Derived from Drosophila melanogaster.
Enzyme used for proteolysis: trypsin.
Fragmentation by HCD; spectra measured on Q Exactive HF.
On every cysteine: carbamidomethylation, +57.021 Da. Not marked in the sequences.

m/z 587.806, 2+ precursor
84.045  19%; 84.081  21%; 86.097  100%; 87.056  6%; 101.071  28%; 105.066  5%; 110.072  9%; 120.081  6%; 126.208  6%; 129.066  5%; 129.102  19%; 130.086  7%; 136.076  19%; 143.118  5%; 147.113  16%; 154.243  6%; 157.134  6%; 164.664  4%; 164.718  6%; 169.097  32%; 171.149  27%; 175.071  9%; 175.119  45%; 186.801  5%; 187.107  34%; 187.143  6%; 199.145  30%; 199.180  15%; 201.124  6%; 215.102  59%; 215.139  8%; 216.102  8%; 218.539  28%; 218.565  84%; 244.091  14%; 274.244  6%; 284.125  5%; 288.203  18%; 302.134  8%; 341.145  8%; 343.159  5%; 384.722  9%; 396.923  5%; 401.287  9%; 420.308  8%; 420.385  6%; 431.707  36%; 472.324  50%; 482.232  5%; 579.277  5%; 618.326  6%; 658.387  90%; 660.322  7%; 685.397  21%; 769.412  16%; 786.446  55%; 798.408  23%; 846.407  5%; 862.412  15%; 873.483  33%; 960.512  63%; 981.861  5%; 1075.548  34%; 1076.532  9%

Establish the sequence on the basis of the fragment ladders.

The neutral mass of the precursor (m/z 587.806, 2+) is 1173.597 Da.

y series (read from the C-terminus; start 19.018, water plus a proton):
y1 175.119: +156.101 = R
y2 288.203: +113.084 = L/I
y3 401.287: +113.084 = L/I
y4 472.324: +71.037 = A
y ion 658.387: +186.063 = tentatively W, or A + D, or E + G, order unknown
y ion 786.446: +128.059 = Q
y ion 873.483: +87.037 = S
y ion 960.512: +87.029 = S
Delta mass, final y ion to intact peptide (MH+): 214.09 = tentatively D + V, order unknown

b series from the N-terminal end, starting value H+ (1.007):
b2 215.102: +214.095 = tentatively D + V, order unknown
b3 302.134: +87.032 = S

Together the steps give [214.095]SSQ[186.063]ALLR, with each open stretch written as its mass. I and L are not distinguished.

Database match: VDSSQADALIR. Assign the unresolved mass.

214.095: VD, 214.095 by calculation
186.063: AD, 186.064 by calculation
Calculated mass 1173.599 Da; observed 1173.597 Da.

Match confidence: 99%
Marked peaks:
86.097,L/I immonium
658.387,y6
960.512,y9
215.102,b2
786.446,y7
472.324,y4
175.119,y1
187.107,a2
873.483,y8
101.071,Q immonium
84.045,Q-NH3 immonium
288.203,y2
769.412,y7-NH3
384.722,y7-H2O^2
401.287,y3
175.071,internal-SS
302.134,b3
284.125,b3-H2O